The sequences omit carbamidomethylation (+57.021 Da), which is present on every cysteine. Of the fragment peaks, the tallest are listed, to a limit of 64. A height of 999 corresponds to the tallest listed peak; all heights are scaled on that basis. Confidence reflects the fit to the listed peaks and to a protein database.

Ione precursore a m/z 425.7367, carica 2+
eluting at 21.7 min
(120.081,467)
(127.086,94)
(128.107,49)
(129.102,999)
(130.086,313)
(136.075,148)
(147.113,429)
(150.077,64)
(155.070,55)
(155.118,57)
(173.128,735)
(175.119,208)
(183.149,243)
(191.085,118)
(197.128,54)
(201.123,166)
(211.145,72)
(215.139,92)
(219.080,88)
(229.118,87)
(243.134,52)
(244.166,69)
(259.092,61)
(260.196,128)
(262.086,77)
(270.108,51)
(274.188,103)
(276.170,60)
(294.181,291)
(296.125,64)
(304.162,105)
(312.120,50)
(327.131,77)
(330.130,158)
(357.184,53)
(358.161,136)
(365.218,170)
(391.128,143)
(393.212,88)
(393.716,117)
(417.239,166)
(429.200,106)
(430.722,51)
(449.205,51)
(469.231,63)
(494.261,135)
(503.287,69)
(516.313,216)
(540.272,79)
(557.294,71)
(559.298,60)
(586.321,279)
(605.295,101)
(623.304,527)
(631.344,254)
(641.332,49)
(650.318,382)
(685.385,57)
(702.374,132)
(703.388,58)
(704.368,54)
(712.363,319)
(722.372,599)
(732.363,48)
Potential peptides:
1. KVEEAFK 0.99
Monoisotopic mass: 849.4596 Da; Mass error: -0.9 ppm; Explained intensity: 46%; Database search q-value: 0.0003; Order not fixed by the main ion series: none
Peak identities: Imm-F 120.081; y1-H2O 129.102; y1-NH3 130.086; y1 147.113; b2-NH3 211.145; y2-H2O 276.170; y2 294.181; internal EEA-H2O 312.120; internal EEA 330.130; internal VEE 358.161; y3 365.218; internal VEEA 429.200; b4-NH3 469.231; y4 494.261; b5-NH3 540.272; b5 557.294; y5-H2O 605.295; y5 623.304; b6 704.368; y6 722.372

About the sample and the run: Protease used: trypsin. Peptides were fragmented with HCD and the spectra were recorded on Q Exactive HF.